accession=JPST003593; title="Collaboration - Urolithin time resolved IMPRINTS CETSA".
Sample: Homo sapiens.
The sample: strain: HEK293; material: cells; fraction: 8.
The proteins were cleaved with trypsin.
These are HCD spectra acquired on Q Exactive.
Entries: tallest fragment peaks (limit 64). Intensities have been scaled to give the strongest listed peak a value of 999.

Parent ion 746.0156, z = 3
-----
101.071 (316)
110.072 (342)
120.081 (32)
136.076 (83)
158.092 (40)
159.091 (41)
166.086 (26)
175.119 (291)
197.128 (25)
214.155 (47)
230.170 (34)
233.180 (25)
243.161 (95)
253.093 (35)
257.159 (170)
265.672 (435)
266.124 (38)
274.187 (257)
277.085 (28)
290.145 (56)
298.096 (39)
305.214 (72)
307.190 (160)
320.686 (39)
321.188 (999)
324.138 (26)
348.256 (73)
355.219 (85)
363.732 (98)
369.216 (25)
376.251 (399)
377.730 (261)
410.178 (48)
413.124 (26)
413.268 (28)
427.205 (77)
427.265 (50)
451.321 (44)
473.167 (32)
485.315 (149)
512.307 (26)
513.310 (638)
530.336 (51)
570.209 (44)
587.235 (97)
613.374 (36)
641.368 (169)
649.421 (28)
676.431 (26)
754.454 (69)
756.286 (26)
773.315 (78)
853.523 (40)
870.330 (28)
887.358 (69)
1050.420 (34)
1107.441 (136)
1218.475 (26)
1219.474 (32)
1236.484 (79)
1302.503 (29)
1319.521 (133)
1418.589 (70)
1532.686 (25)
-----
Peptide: (+304.21)-AHQLVM(+15.99)EGYNWC(+57.02)HDR
Estimated probability: 99%
Not ruled out: none in contention
PTMs: a TMTpro tag on the N-terminus, oxidation on M6 and carbamidomethylation on C12
Formula: C90[13C]7H143N27[15N]2O28S2
Calculated monoisotopic mass: 2235.0274 Da
Error: -1.1 ppm
Share of listed intensity explained: 77%
Backbone bonds with an ion: 14 of 14
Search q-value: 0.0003
Neutral mass: 2235.025 Da
Annotation:
ion	m/z
b3++	321.188
b2	513.310
b1	376.251
H immonium	110.072
Q immonium	101.071
y1	175.119
b4++	377.730
b2++	257.159
b3	641.368
a2	485.315
y8	1107.441
y10-CH4SO	1319.521
y4	587.235
Y immonium	136.076
y9	1236.484
y5	773.315
y3	427.205
a1	348.256
cleaved tag	305.214
y11-CH4SO	1418.589
y6	887.358
b4	754.454
y2	290.145
b5++	427.265
y3-NH3	410.178
y4-NH3	570.209
W immonium	159.091
y1-NH3	158.092
b5	853.523
int. C(+57.02)H	298.096
int. HQ	266.124
a3	613.374
int. HD	253.093
y7	1050.420
y9-H2O M+1	1219.474
y6-NH3	870.330
int. M(+15.99)E	277.085
y5-NH3	756.286
int. C(+57.02)HD	413.124
y9-H2O	1218.475
b4-NH3++	369.216